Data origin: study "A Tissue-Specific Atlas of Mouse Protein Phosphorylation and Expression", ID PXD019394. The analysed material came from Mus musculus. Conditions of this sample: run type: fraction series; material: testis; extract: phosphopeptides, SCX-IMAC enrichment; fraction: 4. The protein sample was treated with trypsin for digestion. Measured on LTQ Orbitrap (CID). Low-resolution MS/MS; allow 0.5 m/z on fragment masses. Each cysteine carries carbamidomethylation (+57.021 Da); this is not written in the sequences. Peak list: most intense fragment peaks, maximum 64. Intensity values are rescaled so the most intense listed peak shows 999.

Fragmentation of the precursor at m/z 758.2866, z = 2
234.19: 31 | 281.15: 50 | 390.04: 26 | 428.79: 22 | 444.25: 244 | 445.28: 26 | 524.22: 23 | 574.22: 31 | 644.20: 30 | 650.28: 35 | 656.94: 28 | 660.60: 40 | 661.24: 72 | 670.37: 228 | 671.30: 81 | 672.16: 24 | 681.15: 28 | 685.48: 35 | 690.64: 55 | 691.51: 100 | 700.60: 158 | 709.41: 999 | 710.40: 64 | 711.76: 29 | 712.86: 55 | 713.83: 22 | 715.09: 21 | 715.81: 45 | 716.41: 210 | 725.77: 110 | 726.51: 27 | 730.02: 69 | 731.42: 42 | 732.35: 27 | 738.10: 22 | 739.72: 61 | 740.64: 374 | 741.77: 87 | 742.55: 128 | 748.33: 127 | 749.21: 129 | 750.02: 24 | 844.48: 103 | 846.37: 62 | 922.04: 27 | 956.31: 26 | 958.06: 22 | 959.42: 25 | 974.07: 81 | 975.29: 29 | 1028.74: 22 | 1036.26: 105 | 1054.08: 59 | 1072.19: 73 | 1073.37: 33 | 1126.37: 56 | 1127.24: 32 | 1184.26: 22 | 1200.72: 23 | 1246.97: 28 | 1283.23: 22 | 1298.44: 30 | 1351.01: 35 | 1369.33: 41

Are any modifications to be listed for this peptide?
Yes, modified as follows: phosphorylation on S5.

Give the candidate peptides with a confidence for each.
GCGDS[+79.9663]DSSPEPLSK - very strong

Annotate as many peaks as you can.
y2 234.19; b4 390.04; y4 444.25; y4 iso1 445.28; b6-H3PO4 574.22; a6 644.20; b7-H3PO4 661.24; y6 670.37; y6 iso1 671.30; p-H3PO4²⁺ 709.41; b8-H3PO4 748.33; p-H2O²⁺ 749.21; y8 844.48; b8 846.37; y9 959.42; b10-H3PO4 974.07; b10 1072.19; b10 iso1 1073.37; y10 1126.37; y10 iso1 1127.24; b12-H3PO4 1184.26; y12-H3PO4 1200.72; y12 1298.44; b13 1369.33